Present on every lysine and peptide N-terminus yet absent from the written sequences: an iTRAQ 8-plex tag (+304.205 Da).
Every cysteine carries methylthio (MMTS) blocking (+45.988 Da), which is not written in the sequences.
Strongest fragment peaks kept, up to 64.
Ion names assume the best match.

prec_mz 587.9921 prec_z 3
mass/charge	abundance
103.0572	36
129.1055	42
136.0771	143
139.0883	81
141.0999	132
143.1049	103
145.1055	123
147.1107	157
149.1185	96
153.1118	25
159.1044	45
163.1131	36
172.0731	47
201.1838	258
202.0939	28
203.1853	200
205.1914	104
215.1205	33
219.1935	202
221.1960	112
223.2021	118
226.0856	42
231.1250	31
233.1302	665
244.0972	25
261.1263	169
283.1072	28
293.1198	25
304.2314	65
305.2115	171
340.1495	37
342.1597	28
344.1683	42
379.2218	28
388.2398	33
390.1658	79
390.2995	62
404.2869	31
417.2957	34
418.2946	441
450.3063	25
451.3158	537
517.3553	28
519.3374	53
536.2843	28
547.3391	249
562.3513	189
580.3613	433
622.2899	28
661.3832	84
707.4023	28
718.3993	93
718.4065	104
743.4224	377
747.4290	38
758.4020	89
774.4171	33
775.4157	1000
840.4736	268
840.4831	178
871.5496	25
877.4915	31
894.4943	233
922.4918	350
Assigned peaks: [(775.42, "b5+"), (451.32, "y1+"), (418.29, "b1+"), (580.36, "y2+"), (743.42, "y3+"), (922.49, "b6+"), (840.47, "y4+"), (547.34, "b2+"), (894.49, "a6+"), (562.35, "y2-H2O+"), (305.21, "cleaved tag"), (136.08, "imm Y"), (718.41, "b4+"), (758.40, "b5-NH3+"), (661.38, "b3+"), (390.17, "internal PYE"), (390.30, "a1+"), (519.34, "a2+"), (172.07, "internal NG"), (747.43, "a5+")]
Ranked matches:
* LENGGFPYEK | secure
Modified residues: only the fixed ones
Calculated monoisotopic mass: 1760.9559 Da
Mass error: -0.8 ppm
Backbone bonds with an ion: 9 of 9
Organism: Homo sapiens
Neutral mass: 1760.954 Da
Order not shown by the fragments: none

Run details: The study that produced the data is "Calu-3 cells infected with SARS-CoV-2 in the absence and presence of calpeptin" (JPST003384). Derived from Homo sapiens. Conditions of this sample: strain: Calu-3; material: cells. Enzyme used for proteolysis: trypsin. Mass spectrometer: TripleTOF 5600.